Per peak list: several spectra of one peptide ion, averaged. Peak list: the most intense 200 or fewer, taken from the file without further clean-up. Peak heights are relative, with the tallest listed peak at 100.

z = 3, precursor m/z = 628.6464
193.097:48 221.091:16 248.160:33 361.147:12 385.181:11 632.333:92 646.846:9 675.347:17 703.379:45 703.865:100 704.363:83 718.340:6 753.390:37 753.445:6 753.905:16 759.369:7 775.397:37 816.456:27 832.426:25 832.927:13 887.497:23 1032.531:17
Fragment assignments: 193.10 a(2), 221.09 b(2), 248.16 y(2), 361.15 b(4)-H2O, 385.18 internal PATD, 632.33 y(6), 646.85 y(13)++, 675.35 b(15)++, 703.38 y(7), 703.87 y(15)++, 704.36 y(15)++ isotope, 753.39 y(16)++, 753.91 y(16)++ isotope, 816.46 y(8), 832.43 y(18)++, 832.93 y(18)++ isotope, 887.50 y(9)
Call: GYGTVGGPNGHAIAPATDTK
Match probability: 0.99
Other candidates: nothing close
Formula: C81H126N24O28
Calculated mass: 1882.9173 Da
Matched intensity: 89%
Cleavages seen: 10 of 19

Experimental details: The sample derives from Zea mays. Dissociation method: CID.